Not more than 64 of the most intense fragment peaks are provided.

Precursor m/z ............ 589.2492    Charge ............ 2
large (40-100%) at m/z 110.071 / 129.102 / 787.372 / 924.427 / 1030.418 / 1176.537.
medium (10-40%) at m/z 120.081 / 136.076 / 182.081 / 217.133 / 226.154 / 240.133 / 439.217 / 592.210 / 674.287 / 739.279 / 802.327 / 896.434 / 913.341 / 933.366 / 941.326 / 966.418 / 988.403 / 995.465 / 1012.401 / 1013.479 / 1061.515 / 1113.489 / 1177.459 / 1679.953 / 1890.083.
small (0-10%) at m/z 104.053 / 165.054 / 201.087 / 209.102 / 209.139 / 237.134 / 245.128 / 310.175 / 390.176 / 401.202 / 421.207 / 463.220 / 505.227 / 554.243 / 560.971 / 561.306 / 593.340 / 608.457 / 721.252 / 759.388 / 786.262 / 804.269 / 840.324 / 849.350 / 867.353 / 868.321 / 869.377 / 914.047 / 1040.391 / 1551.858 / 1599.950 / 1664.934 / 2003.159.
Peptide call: FPMTM(ox)DEKY
Confidence in the match: 98%
Modified residues: oxidation on M5
Molecular formula: C52H76N10O17S2
Monoisotopic mass: 1176.4831 Da
Bond coverage: 7 of 8
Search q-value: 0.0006
Protein: Cullin-3 (CUL3, Q13618)
Protein positions: 21-29
Neutral mass: 1176.484 Da
Order not fixed by the main ion series: T4-M5
Assignments:
M immonium: 104.05
F immonium: 120.08
Y immonium: 136.08
y_1: 182.08
a_2: 217.13
b_2: 245.13
y_2: 310.18
y_3-H2O: 421.21
y_3: 439.22
y_4: 554.24
internal PMTM(ox)D: 592.21
internal PMTM(ox)DE: 721.25
b_6: 739.28
y_6: 802.33
a_7: 840.32
b_7: 868.32
y_7: 933.37
y_8-CH4SO: 966.42
y_8-H2O: 1012.40
y_8: 1030.42

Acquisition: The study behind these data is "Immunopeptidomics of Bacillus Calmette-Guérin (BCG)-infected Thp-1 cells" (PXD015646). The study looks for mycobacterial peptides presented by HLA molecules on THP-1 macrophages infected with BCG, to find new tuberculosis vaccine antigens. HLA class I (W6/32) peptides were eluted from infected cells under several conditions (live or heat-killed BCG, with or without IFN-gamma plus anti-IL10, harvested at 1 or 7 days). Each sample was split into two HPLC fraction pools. Recorded for this sample: organism: Homo sapiens infected with Mycobacterium bovis BCG; strain: THP-1; material: macrophage-like cells (PMA-differentiated); treatment: infection with BCG-GFP; extract: HLA class I-bound peptides (W6/32 immunoprecipitation); fraction: pooled even HPLC fractions. Digestion enzyme: none used. Analysis was carried out on Orbitrap Fusion Lumos.